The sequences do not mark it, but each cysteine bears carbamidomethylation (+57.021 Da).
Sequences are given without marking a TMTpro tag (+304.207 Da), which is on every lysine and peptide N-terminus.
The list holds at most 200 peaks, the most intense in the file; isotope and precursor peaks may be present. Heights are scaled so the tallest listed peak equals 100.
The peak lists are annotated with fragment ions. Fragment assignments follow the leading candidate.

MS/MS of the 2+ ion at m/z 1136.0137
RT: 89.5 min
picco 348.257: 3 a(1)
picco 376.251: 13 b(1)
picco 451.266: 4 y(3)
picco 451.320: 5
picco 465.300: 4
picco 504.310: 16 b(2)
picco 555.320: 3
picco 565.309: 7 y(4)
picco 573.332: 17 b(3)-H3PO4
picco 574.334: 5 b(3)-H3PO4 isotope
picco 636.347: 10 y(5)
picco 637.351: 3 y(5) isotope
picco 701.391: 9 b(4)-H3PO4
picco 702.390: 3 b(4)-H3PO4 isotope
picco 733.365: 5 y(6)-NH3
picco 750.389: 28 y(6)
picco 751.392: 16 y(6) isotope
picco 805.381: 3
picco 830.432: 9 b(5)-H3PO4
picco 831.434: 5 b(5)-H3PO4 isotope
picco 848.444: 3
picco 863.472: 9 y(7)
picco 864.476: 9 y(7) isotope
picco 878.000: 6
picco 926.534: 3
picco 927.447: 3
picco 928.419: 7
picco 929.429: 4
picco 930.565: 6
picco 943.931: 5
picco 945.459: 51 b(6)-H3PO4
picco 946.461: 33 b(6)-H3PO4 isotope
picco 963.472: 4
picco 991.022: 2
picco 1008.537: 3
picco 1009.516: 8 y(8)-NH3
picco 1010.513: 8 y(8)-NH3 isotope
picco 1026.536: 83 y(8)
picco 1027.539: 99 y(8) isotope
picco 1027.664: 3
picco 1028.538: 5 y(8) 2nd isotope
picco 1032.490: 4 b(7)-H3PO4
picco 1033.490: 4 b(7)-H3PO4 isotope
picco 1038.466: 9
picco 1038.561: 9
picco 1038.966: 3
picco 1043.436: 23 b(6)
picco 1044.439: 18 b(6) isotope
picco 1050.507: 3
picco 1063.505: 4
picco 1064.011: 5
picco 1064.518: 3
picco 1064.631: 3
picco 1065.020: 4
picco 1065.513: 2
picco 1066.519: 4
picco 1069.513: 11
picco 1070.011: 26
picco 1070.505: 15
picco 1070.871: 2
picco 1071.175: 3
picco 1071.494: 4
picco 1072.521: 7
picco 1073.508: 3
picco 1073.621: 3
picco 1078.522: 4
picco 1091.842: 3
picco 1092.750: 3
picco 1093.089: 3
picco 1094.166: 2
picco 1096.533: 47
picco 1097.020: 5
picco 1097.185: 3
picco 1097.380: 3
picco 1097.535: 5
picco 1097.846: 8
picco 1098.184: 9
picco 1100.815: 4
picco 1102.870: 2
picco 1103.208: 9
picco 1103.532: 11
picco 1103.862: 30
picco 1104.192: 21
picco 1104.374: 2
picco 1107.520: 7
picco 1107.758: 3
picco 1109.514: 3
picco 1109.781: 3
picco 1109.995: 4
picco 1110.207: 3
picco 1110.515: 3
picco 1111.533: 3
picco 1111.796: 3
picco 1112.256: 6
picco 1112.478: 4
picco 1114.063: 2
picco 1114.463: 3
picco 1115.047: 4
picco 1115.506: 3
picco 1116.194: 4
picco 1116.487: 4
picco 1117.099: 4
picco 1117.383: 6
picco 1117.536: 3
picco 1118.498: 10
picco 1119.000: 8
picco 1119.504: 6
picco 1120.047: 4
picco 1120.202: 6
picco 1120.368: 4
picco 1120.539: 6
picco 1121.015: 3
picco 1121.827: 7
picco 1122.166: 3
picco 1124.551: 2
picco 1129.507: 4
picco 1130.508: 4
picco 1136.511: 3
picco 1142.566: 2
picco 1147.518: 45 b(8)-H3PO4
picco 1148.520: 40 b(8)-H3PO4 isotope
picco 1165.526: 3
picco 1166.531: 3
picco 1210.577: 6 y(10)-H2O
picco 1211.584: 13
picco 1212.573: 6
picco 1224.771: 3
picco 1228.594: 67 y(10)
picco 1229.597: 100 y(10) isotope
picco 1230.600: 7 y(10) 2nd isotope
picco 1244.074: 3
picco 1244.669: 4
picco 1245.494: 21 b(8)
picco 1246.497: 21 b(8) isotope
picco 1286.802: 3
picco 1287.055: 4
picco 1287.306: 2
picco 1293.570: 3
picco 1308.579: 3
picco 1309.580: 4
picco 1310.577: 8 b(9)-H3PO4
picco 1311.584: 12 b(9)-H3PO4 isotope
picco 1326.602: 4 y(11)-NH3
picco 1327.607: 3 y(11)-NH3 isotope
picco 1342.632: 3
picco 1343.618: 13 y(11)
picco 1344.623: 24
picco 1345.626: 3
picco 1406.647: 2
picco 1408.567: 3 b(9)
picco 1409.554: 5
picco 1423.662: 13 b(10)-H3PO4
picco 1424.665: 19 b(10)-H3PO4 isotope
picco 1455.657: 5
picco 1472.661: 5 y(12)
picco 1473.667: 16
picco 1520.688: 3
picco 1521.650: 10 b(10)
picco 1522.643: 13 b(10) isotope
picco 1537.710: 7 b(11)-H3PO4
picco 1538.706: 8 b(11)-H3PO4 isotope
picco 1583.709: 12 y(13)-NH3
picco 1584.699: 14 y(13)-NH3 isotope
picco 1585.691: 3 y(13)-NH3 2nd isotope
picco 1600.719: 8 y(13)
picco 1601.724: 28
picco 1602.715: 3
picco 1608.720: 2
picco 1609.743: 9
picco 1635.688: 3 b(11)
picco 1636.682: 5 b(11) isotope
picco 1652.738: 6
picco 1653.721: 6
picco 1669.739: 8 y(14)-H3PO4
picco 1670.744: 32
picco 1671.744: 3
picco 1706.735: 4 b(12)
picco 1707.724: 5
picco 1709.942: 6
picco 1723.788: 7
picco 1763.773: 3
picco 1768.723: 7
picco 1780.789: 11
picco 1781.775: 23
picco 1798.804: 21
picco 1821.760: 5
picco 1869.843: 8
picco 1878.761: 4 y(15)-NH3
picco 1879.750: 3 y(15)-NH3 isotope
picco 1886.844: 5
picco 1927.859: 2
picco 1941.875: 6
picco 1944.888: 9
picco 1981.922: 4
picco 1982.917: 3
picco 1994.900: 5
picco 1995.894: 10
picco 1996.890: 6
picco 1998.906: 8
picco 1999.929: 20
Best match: AQS[Phospho]QEDSDYINANYIR
Match probability: 99%
PTMs: phosphorylation on S3; Chemical formula: C87[13C]7H145N24[15N]2O37P; Theoretical neutral mass: 2270.0177 Da; Intensity explained: 53%; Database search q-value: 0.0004; Protein's organism: Mus musculus; Observed mass: 2270.013 Da; Residues the ladder does not order: S7-D8, Y14-R16

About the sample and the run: The sample under study is from Mus musculus. The sample was digested using trypsin. Setup: Orbitrap Eclipse, CID.